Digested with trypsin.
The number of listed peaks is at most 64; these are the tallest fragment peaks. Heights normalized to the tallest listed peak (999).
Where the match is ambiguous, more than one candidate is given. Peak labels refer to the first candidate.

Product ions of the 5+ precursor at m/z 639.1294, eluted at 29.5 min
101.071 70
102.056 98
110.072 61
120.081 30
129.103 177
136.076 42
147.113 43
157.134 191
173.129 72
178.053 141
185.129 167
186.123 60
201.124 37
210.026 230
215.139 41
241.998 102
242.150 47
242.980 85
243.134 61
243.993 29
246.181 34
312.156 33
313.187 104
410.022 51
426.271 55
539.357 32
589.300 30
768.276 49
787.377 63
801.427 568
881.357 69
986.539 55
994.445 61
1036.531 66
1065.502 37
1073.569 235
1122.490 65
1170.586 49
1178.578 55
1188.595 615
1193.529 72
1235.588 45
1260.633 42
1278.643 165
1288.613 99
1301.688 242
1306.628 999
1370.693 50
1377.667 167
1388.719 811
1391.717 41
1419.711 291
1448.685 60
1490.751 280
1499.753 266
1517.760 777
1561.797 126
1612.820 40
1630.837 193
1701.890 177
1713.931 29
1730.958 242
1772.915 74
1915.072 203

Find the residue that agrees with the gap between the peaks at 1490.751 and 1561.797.
A difference of 71.046 is observed; it matches alanine (A), residue mass 71.037.

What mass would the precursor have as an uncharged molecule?
Take the m/z, subtract 1.00728, multiply what remains by 5, and you get 3190.611 Da.

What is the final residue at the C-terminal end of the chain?
Lysine (K).

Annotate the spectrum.
1306.628  b11+
1388.719  y13+
1517.760  y14+
1188.595  y11+
801.427  y7+
1419.711  b12+
1490.751  b13+
1499.753  y14-H2O+
1301.688  y12+
1073.569  y10+
1630.837  y15+
157.134  a2+
129.103  y1-H2O+
1701.890  y16+
185.129  b2+
1561.797  b14+
313.187  b3+
1288.613  b11-H2O+
102.056  imm(E)
1772.915  y17+
173.129  int SL-CO
101.071  imm(Q)
110.072  imm(H)
243.134  int IE
186.123  int GK
986.539  y9+
426.271  b4+
1370.693  y13-H2O+
1170.586  y11-H2O+
242.150  int QL
147.113  y1+
136.076  imm(Y)
1391.717  a12+
215.139  int IE-CO
1612.820  y15-H2O+
201.124  int SL
246.181  y2+
539.357  b5+
589.300  b10++

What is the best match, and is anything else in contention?
LAQLIEEHQDEIAAIESLDSGKPYASHVK
Estimated probability: 99%
Other possibilities: -

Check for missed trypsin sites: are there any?
No missed cleavages.

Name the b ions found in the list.
b2, b3, b4, b5, b10, b11, b12, b13 and b14.